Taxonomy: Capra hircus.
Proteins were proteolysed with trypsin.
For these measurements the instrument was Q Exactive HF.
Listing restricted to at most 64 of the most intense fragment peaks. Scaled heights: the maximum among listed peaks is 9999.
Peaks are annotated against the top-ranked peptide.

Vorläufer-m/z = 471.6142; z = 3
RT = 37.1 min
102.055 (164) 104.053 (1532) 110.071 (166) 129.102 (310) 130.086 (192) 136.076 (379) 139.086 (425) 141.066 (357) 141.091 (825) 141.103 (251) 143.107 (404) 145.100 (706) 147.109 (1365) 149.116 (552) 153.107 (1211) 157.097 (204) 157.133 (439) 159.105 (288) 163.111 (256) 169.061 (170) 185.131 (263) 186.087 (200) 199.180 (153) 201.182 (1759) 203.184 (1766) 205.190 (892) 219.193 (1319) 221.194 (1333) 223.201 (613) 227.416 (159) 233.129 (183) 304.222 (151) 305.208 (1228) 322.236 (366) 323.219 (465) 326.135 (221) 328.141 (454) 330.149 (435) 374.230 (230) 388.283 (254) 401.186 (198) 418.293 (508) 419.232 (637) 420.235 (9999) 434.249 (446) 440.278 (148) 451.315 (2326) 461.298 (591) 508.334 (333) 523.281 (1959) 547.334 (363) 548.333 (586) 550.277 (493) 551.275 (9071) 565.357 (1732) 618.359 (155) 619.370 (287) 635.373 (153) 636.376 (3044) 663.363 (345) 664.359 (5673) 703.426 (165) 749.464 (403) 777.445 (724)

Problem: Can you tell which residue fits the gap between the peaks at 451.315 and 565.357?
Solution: Difference 114.042, in line with asparagine (N) (residue mass 114.043).

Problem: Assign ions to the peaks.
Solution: 451.32 y1 +K[iTRAQ8plex]; 565.36 y2 +N; 420.24 b1 +[iTRAQ8plex]-D; 551.28 b2 +M; 664.36 b3 +L; 777.45 b4 +L; 548.33 y2-NH3; 619.37 y3-NH3; 523.28 a2; 186.09 int(AN); 104.05 imm M; 305.21 cleaved tag

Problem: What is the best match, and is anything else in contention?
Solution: [iTRAQ8plex]-DMLLANK[iTRAQ8plex]
Assignment confidence: very strong, 99%

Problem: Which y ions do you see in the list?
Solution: y1 and y2.